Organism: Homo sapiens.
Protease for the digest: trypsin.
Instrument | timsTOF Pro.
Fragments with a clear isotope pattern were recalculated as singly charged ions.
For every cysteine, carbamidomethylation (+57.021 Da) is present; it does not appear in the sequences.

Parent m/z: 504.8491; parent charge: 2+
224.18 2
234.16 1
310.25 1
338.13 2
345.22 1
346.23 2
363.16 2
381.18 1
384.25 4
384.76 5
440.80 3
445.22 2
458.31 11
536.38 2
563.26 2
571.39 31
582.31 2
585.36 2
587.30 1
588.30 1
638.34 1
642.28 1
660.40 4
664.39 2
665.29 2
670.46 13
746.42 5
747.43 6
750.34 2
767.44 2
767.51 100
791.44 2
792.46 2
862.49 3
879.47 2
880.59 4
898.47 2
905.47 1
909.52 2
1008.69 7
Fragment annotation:
  345.22 y(3)
  458.31 y(4)
  571.39 y(5)
  670.46 y(6)
  767.51 y(7)
  880.59 y(8)
  440.80 y(8)^2
  1008.69 precursor
Potential peptides: {"KLPVLLLGR": 0.99}
Modifications: none; Theoretical neutral mass: 1007.6855 Da; Precursor error: -1.9 ppm; Intensity explained: 70%; Bond coverage: 6 of 8; Precursor neutral mass: 1007.684 Da